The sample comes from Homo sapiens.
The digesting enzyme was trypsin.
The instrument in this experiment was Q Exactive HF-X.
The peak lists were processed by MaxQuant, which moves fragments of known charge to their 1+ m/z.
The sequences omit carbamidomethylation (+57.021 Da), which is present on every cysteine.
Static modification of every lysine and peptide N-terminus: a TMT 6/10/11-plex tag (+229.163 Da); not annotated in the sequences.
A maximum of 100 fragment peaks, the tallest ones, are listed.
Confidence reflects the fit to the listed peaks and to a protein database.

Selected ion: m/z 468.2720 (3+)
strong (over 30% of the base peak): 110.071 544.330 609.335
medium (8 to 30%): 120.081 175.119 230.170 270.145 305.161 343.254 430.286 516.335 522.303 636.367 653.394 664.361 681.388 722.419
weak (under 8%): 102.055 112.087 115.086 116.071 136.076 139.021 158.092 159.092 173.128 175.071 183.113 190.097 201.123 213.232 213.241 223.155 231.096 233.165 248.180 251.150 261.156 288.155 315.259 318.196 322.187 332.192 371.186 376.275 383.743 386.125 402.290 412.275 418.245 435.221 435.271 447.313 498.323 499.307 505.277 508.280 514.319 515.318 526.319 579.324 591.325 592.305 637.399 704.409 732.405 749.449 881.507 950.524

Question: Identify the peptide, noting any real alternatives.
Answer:
  LSNHISSLFR - firm

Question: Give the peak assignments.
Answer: 110.071 -> immonium H, 112.087 -> immonium R-17, 120.081 -> immonium F, 158.092 -> y(1)-17, 173.128 -> int IS-28, 175.071 -> int SS, 175.119 -> y(1), 183.113 -> int IS-18, 201.123 -> int IS, 223.155 -> int HI-28, 230.170 -> cleaved tag, 251.150 -> int HI, 270.145 -> int ISS-18, 288.155 -> int ISS, 305.161 -> y(2)-17, 315.259 -> a(1), 322.187 -> y(2), 332.192 -> b(4)-18(2+), 343.254 -> b(1), 402.290 -> a(2), 412.275 -> b(2)-18, 418.245 -> y(3)-17, 430.286 -> b(2), 435.221 -> int SSLF, 435.271 -> y(3), 505.277 -> y(4)-17, 516.335 -> a(3), 522.303 -> y(4), 526.319 -> b(3)-18, 544.330 -> b(3), 591.325 -> y(5)-18, 592.305 -> y(5)-17, 609.335 -> y(5), 653.394 -> a(4), 664.361 -> b(4)-17, 681.388 -> b(4), 704.409 -> y(6)-18, 722.419 -> y(6), 881.507 -> b(6), 950.524 -> b(7)-18

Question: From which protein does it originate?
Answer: Glucose-6-phosphate 1-dehydrogenase (G6PD, P11413), residues 183 to 192.

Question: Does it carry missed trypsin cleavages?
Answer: None present.